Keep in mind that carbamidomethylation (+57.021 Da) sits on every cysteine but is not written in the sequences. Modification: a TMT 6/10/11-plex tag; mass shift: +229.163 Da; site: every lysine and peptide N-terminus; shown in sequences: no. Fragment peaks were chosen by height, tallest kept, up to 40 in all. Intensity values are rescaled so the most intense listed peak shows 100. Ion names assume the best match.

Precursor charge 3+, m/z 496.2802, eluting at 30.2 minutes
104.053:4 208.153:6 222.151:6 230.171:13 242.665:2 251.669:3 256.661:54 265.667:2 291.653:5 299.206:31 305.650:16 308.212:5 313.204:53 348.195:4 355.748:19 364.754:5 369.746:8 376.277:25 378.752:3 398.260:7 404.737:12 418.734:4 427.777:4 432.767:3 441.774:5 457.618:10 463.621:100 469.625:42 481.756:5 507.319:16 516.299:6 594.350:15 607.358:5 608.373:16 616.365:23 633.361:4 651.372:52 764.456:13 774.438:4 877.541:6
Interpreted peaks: 376.277 y1 +K | 507.319 y2 +M | 594.350 y3 +S | 651.372 y4 +G | 764.456 y5 +L | 877.541 y6 +L | 222.151 b2++ +RG | 305.650 b3++ +S[+79.9663] | 418.734 b5++ +LL | 633.361 y4-H2O | 256.661 b3-H3PO4++ | 313.204 b4-H3PO4++ | 369.746 b5-H3PO4++ | 398.260 b6-H3PO4++ | 441.774 b7-H3PO4++ | 481.756 b7-H2O++ | 463.621 prec-H3PO4+++ | 104.053 immonium M | 230.171 whole tag
First choice: RGS[+79.9663]LLGSMK
Confidence: 99%
Mods: phosphorylation on S3 | Calculated monoisotopic mass: 1485.8144 Da | Precursor error: +2.9 ppm | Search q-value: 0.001 | From protein: Junctophilin-1 (JPH1, Q9HDC5) | Position in protein: 214-222 | Organism: Homo sapiens | Neutral mass: 1485.819 Da

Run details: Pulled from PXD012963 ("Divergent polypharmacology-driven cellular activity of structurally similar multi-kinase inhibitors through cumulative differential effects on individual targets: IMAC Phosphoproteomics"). Sample source (organism): Homo sapiens. Sample conditions: strain: NCI-H1155; material: cells; health: lung cancer cell line; dose: 1 µM; time: 3 h; extract: IMAC phosphopeptide enrichment; tmt channels: DMSO vehicle, foretinib, cabozantinib (duplicates each). Peptides were produced with trypsin as the protease. Tandem mass spectra were obtained on Q Exactive.